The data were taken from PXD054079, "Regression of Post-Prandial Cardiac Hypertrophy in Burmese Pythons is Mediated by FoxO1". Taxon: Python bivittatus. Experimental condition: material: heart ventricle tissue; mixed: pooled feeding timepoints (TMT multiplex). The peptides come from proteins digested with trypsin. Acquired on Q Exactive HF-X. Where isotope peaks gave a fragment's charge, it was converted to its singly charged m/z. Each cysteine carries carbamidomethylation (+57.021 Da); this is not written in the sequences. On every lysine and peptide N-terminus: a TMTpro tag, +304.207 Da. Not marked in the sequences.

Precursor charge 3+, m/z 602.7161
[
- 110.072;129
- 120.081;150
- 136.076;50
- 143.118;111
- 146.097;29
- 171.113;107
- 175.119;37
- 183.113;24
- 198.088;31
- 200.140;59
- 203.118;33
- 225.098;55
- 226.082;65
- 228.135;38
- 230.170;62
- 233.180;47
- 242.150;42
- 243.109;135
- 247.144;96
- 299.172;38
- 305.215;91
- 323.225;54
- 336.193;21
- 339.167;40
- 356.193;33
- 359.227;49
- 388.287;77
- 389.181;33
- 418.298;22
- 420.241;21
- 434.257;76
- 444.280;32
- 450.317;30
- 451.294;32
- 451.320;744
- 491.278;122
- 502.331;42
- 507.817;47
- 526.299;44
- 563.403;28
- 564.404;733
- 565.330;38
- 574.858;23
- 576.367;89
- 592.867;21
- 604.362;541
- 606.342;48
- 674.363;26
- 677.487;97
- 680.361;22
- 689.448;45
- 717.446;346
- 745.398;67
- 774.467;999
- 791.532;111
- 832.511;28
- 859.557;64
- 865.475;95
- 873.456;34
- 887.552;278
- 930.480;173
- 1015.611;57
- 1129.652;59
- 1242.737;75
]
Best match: EGLIGLQNLLK
Conf.: tentative
Alternatives: EGLLGLQNLLK [tentative]
Leucine and isoleucine cannot be told apart here.
Observed mass: 1805.126 Da
Peak identities (top candidate): GL-CO internal at 143.118; GL internal at 171.113; NL-CO internal at 200.140; NL internal at 228.135; LQ internal at 242.150; QN internal at 243.109; GLQ internal at 299.172; whole tag at 305.215; LQN internal at 356.193; b_1+ at 434.257; y_1+ at 451.320; b_2+ at 491.278; y_2+ at 564.404; a_3+ at 576.367; b_3+ at 604.362; y_3+ at 677.487; a_4+ at 689.448; b_4+ at 717.446; b_5+ at 774.467; y_4+ at 791.532; a_6+ at 859.557; b_6+ at 887.552; b_7+ at 1015.611; b_8+ at 1129.652; b_9+ at 1242.737